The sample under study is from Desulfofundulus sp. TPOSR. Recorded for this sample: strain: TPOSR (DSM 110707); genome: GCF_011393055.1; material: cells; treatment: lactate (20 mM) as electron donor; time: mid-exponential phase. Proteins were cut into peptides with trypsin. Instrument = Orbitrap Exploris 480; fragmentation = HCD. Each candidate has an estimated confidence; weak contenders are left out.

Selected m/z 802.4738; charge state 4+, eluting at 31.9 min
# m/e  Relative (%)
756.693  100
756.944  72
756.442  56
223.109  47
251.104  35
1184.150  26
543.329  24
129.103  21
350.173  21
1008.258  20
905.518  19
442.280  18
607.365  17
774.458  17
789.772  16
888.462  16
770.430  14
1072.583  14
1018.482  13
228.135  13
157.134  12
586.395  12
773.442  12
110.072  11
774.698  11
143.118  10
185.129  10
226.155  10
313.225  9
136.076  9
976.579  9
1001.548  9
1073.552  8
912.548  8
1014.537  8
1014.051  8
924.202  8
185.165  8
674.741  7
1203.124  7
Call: IAPGVITRKPVHQPLQTGLKAIDSMIPIGR
P(correct): 60%
Fragment assignments: 110.07 (immonium H); 157.13 (a2); 185.13 (b2); 442.28 (y4); 756.44 (y28 4+); 756.69 (y28 4+ 13C); 756.94 (y28 4+ 13C2); 773.44 (y7); 888.46 (y8); 905.52 (y17 2+); 1001.55 (y9); 1008.26 (y28 3+); 1072.58 (y10)